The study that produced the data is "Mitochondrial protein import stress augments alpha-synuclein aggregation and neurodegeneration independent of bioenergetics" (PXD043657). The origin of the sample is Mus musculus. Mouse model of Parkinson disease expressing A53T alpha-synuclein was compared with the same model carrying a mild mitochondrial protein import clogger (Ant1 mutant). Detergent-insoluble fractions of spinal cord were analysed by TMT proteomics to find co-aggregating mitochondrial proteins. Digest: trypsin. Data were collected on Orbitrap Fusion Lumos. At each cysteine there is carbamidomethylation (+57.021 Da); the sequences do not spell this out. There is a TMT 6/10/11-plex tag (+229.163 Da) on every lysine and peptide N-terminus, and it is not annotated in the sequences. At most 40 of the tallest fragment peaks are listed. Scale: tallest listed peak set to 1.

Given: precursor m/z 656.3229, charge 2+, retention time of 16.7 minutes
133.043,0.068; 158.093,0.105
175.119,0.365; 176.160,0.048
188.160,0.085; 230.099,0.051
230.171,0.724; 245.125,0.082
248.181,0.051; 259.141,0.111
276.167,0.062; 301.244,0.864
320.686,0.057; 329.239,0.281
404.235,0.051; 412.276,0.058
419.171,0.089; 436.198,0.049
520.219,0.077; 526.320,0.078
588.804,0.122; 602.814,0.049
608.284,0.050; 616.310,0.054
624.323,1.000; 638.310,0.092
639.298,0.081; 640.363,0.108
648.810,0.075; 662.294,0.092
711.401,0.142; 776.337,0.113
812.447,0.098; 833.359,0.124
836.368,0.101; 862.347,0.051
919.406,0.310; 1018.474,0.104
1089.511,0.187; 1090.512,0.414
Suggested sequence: VM[Oxidation]NNATCTR (firm)
Modifications: oxidation on M2
Formula: C48[13C]4H91N16[15N]O18S2
Error: +2.9 ppm
Cleavages seen: 6 of 8
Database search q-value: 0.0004
From protein: Fatty acid-binding protein 5 (Fabp5, Q05816)
Protein's organism: Mus musculus
Order taken from the database: A5-T6
Identified fragments:
133.043: imm. C(cam)
158.093: y1-NH3
175.119: y1
230.171: intact tag
259.141: y2-NH3
276.167: y2
301.244: a1
329.239: b1
412.276: b2-CH4SO
419.171: y3-NH3
436.198: y3
520.219: y4-NH3
526.320: b3-CH4SO
608.284: y5
624.323: parent-CH4SO(2+)
640.363: b4-CH4SO
711.401: b5-CH4SO
812.447: b6-CH4SO
836.368: y7
919.406: y8-CH4SO
1018.474: b7-H2O